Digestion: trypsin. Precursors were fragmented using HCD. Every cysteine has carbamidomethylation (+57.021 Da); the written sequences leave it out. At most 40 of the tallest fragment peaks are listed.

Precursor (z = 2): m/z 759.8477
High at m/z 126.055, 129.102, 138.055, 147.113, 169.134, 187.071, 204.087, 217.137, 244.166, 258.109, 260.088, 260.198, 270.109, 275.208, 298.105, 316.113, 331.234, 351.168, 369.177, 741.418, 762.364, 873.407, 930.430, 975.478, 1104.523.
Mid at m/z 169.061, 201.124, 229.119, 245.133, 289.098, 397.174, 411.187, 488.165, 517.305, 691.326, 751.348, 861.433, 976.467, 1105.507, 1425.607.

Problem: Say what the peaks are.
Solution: [(147.113, "y1"), (275.208, "y2"), (691.326, "y6"), (762.364, "y7"), (861.433, "y8"), (975.478, "y9"), (1104.523, "y10"), (187.071, "b2"), (316.113, "b3"), (129.102, "y1-18"), (169.061, "b2-18"), (298.105, "b3-18"), (397.174, "b4-18")]

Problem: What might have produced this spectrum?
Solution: EGEVENVADDADKK
Assignment confidence: 99%

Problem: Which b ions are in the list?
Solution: b2 and b3.